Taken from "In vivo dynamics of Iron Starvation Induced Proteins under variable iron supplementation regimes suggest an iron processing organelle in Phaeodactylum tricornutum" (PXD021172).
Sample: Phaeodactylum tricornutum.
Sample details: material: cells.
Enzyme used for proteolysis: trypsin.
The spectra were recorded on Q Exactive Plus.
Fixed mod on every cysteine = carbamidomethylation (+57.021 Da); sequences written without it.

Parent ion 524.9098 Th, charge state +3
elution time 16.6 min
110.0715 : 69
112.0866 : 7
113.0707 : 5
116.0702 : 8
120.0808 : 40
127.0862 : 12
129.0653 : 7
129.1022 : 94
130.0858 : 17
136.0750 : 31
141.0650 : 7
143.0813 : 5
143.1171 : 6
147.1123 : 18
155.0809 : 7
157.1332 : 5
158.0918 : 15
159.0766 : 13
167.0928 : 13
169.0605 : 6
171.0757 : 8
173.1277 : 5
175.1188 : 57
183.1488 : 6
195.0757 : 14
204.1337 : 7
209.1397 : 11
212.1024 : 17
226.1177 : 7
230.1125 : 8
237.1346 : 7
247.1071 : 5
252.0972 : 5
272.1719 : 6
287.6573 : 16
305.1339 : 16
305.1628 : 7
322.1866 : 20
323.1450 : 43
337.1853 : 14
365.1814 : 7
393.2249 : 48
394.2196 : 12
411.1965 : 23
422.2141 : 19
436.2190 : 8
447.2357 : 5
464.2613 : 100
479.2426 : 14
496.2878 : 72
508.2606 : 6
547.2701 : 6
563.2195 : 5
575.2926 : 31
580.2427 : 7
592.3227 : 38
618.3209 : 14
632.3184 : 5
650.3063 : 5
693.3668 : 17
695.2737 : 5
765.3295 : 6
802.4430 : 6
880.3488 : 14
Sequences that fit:
#1 GQHVGGNDDTQAAFR	near certain
Modified residues: none | Molecular formula: C64H97N23O24 | Precursor mass error: -0.1 ppm | Matched intensity: 56% | Bond coverage: 11 of 14 | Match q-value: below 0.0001 | From protein: Glutaredoxin (GLRX1, B7GDY5) | Observed mass: 1571.708 Da
Assignments: y1 175.12, y2 322.19, y3 393.22, y4 464.26, y5 592.32, y6 693.37, b3 323.15, b4 422.21, b5 479.24, b7 650.31, b8 765.33, b9 880.35, y2-NH3 305.16, y4-NH3 447.24, y5-NH3 575.29, b2-NH3 169.06, b3-H2O 305.13, a2 158.09, a4 394.22, internal AA 143.08, internal HV-CO 209.14, internal TQ-H2O 212.10, internal TQ 230.11, internal HV 237.13, imm. H 110.07, imm. R-NH3 112.09, imm. F 120.08